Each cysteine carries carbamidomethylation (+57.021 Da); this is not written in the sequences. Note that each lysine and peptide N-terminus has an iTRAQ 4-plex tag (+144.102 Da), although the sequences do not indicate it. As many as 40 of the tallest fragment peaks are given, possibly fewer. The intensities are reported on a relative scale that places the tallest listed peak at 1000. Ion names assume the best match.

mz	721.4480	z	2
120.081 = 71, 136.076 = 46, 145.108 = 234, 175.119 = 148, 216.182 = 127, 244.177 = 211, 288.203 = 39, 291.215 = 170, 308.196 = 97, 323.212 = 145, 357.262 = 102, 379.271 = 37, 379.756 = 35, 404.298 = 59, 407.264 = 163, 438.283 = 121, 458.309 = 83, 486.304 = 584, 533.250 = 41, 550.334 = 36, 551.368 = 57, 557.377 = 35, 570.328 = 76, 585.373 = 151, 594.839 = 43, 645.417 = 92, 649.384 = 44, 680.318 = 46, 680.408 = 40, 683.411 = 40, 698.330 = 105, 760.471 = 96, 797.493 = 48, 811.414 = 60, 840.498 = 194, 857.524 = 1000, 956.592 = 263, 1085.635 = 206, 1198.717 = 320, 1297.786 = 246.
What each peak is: 136.08 [immonium Y]; 145.11 [cleaved tag]; 175.12 [y1+]; 216.18 [a1+]; 244.18 [b1+]; 288.20 [y2+]; 308.20 [int(PPI)]; 357.26 [b2+]; 407.26 [int(VPPI)]; 458.31 [a3+]; 486.30 [b3+]; 550.33 [y4+]; 557.38 [a4+]; 570.33 [int(PPIVY)]; 585.37 [b4+]; 683.41 [int(PPIVYL)]; 760.47 [y6+]; 840.50 [y7-NH3+]; 857.52 [y7+]; 956.59 [y8+]; 1085.64 [y9+]; 1198.72 [y10+]
Peptide candidates:
  VLEVPPIVYLR: 0.99
PTMs: only the fixed ones
Backbone bonds with an ion: 8 of 10
Taxon: Mus musculus
Observed mass: 1440.881 Da

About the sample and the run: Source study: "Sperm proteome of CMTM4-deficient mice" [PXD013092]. The biological material was derived from Mus musculus. The sample: material: sperm; itraq mix: Cmtm4 knockout and wild type. Proteins were digested with trypsin. The spectra were recorded on Q Exactive.